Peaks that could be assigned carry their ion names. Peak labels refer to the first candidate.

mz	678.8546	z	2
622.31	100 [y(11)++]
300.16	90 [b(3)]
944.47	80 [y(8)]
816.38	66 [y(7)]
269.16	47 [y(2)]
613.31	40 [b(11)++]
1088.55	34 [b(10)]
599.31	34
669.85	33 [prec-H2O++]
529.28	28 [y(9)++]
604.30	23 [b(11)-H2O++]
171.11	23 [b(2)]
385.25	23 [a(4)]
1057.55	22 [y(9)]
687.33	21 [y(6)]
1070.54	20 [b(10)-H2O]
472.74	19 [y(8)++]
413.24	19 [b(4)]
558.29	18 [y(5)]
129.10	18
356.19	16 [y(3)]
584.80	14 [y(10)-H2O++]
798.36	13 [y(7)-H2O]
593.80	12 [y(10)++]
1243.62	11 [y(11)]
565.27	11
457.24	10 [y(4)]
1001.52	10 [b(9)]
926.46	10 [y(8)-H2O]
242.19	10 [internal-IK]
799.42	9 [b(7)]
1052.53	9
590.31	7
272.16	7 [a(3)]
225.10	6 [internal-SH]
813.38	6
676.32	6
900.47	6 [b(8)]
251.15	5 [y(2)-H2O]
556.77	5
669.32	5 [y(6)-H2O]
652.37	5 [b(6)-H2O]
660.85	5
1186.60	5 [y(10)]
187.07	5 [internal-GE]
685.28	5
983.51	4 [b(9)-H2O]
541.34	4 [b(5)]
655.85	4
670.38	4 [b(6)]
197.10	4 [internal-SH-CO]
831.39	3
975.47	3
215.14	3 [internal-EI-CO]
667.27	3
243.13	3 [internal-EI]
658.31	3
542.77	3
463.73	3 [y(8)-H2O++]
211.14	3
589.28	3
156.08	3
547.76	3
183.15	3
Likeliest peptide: IGEIKEETTSHL
How sure: 99%
Modifications: none
Elemental formula: C58H97N15O22
Theoretical neutral mass: 1355.6933 Da
Error: +1.0 ppm
Backbone bonds with an ion: 11 of 11
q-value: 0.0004
Cleavage: one end was not made by the enzyme
Residues the ladder does not order: none

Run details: The sample was prepared from Homo sapiens. Experimental condition: method: Orbitrap Fusion Lumos, chymotrypsin digest, EThcD. Peptides were generated by digestion with chymotrypsin. Which fragmentation method? HCD.